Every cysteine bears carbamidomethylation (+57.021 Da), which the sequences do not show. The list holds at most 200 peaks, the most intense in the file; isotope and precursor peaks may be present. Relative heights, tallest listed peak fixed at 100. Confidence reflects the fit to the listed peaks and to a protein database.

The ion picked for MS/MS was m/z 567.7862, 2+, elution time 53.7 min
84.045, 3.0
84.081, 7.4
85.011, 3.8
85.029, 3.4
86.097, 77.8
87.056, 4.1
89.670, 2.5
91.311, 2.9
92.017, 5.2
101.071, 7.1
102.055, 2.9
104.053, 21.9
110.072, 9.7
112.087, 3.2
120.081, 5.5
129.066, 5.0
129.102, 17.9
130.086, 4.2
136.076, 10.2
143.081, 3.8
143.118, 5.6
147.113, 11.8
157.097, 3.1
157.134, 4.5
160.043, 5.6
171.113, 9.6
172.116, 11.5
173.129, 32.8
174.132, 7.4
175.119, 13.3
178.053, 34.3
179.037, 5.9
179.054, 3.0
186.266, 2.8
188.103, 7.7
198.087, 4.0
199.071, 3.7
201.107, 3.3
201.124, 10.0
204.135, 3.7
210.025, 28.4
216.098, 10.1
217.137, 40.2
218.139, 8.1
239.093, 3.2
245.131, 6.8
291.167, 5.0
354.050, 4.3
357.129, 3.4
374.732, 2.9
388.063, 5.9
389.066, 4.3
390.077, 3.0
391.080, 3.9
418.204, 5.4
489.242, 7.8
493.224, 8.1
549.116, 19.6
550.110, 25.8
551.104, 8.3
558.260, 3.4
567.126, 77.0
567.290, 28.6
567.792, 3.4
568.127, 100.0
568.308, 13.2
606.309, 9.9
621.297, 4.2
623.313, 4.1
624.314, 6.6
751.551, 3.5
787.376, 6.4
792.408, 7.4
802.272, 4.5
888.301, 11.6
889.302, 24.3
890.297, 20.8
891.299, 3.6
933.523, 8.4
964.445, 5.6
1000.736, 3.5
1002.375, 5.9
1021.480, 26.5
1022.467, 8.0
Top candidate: IGGDSVISDSGK (almost certain)
Precursor mass error: +1.2 ppm
Backbone bonds with an ion: 8 of 11
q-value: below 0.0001
Neutral mass: 1133.558 Da
Order not shown by the fragments: G3-D4, S5-V6, S8-D9
Identified fragments: 147.113 is y1, 204.135 is y2, 291.167 is y3, 493.224 is y5, 606.309 is y6, 792.408 is y8, 1021.480 is y11, 171.113 is b2, 129.102 is y1-H2O, 130.086 is y1-NH3, 143.118 is a2, 84.081 is imm(K-NH3), 86.097 is imm(L/I)

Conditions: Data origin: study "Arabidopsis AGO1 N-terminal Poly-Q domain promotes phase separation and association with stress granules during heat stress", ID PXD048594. Material from Arabidopsis thaliana was analysed. Enzymatic digestion was performed using trypsin. Acquisition instrument: Q Exactive Plus.